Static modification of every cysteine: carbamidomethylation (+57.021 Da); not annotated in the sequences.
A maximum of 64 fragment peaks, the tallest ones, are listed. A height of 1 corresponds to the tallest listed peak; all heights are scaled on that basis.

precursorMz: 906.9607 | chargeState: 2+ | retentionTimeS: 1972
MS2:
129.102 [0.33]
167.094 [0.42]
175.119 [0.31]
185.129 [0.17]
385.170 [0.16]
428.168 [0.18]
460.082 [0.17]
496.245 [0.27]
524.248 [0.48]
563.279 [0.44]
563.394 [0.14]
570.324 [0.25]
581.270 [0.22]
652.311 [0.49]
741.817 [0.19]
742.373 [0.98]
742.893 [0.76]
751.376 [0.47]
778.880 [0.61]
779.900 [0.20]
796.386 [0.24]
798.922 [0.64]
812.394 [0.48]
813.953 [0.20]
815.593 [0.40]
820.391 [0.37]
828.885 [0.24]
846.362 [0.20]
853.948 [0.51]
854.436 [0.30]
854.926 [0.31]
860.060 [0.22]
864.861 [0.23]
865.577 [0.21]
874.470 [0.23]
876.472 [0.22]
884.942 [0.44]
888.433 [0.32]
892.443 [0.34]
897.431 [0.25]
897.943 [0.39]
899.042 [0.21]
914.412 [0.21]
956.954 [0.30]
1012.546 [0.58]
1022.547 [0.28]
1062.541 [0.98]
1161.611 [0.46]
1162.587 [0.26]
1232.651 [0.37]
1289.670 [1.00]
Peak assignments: none
Possible sequences: no confident match
Observed mass: 1811.907 Da

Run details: The digestion used trypsin. Mass spectrometer: LTQ Orbitrap Elite. Fragmentation method: HCD.